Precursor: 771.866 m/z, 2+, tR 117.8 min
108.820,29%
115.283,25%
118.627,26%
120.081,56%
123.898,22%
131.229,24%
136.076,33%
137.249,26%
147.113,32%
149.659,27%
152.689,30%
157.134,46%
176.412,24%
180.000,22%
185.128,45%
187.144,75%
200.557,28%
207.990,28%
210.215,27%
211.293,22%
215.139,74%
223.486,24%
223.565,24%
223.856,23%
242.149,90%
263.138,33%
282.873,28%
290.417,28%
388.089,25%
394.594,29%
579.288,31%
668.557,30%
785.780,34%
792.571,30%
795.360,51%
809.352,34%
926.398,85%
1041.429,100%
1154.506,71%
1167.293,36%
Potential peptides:
  LAGFLDMSEQEFR | confident, 99%
Elemental formula: C68H103N17O22S; Calculated monoisotopic mass: 1541.7184 Da; Share of listed intensity explained: 38%; Protein's organism: Sparus aurata
Matched peaks: 120.081 immonium F, 157.134 a2, 185.128 b2, 242.149 b3, 579.288 y4, 795.360 y6, 926.398 y7, 1041.429 y8, 1154.506 y9

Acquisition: The sample was taken from Sparus aurata. Proteolysis: trypsin. Instrument for these spectra: Q Exactive.